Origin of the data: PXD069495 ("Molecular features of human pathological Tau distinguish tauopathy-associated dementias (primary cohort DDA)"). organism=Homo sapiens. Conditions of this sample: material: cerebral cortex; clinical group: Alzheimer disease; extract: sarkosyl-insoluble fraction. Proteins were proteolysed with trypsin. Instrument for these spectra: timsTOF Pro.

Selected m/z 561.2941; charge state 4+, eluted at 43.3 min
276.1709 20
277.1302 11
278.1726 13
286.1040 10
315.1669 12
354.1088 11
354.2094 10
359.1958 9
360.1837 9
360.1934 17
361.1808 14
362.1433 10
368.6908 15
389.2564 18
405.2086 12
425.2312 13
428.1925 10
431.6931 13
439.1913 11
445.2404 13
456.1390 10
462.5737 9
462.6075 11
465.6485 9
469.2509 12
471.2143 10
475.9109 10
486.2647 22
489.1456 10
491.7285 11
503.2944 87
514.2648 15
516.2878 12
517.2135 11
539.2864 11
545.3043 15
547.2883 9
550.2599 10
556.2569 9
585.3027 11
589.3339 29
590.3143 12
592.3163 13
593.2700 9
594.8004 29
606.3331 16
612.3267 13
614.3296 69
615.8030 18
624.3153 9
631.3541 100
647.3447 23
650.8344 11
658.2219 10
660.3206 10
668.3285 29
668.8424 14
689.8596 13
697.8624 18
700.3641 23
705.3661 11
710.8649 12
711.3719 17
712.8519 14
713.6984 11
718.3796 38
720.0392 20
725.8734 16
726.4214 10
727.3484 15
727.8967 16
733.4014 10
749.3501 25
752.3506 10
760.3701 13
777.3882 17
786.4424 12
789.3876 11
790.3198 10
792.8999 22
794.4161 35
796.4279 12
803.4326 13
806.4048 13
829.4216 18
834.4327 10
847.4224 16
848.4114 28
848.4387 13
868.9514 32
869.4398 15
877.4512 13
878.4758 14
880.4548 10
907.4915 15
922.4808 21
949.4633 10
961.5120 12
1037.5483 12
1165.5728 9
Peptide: SSEGKPYVTKEELYQNLTR (99%)
PTMs: none
Elemental formula: C98H156N26O34
Monoisotopic mass: 2241.1277 Da
Error: +8.7 ppm
Explained intensity: 47%
Backbone bonds with an ion: 11 of 18
Protein match: Spectrin alpha chain, non-erythrocytic 1 (SPTAN1, Q13813)
Position in protein: 2417-2435
Organism: Homo sapiens
Residues the ladder does not order: S1-K5, P6-Y7, T18-R19
Fragment ions: 276.1709 [y2]; 389.2564 [y3]; 503.2944 [y4]; 631.3541 [y5]; 794.4161 [y6]; 907.4915 [y7]; 1165.5728 [y9]; 647.3447 [y10(2+)]; 697.8624 [y11(2+)]; 877.4512 [y14(2+)]; 585.3027 [y14(3+)]; 749.3501 [b7]; 848.4114 [b8]; 949.4633 [b9]; 539.2864 [b10(2+)]; 668.3285 [b12(2+)]; 806.4048 [b14(2+)]; 486.2647 [y4-NH3]; 614.3296 [y5-NH3]; 777.3882 [y6-NH3]; 445.2404 [y7-H2O(2+)]; 868.9514 [y14-NH3(2+)]; 961.5120 [y16-NH3(2+)]; 286.1040 [b3-H2O]; 471.2143 [b5-H2O]; 594.8004 [b11-H2O(2+)]; 315.1669 [int(EGK)]; 359.1958 [int(TKE)]; 360.1934 [int(PYV)]; 589.3339 [int(PYVTK)]; 718.3796 [int(PYVTKE)]